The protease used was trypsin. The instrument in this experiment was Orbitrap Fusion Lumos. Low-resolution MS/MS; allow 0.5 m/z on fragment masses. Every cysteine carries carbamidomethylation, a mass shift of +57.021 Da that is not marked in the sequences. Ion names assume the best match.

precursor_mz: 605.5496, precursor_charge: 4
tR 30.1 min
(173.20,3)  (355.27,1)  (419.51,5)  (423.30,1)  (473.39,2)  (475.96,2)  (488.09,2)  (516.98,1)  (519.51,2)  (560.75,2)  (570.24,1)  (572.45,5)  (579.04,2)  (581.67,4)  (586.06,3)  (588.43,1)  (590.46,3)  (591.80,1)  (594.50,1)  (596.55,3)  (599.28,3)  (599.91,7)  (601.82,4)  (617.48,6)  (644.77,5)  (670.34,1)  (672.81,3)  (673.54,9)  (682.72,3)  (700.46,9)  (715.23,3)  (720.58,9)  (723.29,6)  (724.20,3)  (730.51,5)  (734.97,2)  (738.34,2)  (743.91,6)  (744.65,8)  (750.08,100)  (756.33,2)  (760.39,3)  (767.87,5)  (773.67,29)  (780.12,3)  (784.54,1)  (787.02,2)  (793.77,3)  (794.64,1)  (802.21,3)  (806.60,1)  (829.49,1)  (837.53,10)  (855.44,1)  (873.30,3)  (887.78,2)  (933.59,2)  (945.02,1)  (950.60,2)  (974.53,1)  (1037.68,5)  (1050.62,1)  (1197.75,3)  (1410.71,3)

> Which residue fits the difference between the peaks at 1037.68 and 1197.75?
Delta = 160.07; match: cysteine (C) with carbamidomethylation (residue mass 160.03).

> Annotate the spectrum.
473.39 is y4+, 572.45 is y5+, 700.46 is y6+, 837.53 is y7+, 419.51 is y7++, 1037.68 is y9+, 519.51 is y9++, 1197.75 is y10+, 599.28 is y10++, 672.81 is y11++, 723.29 is y12++, 750.08 is y19+++, 173.20 is b2+, 760.39 is b7+, 974.53 is b9+, 590.46 is y10-H2O++, 773.67 is y20+++ or y13++

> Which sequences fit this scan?
TASNDRDLTTFCSLHQVNIAR (99%)

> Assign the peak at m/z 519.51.
The ion at m/z 519.51 is y9++, corresponding to the last 9 residues (SLHQVNIAR), charge 2+.

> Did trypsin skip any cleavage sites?
1 in total, after R6.

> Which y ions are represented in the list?
y4, y5, y6, y7, y9, y10, y11, y12 and y19.

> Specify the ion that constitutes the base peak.
m/z 750.08 represents y19+++, namely the last 19 residues (SNDRDLTTFCSLHQVNIAR), charge 3+.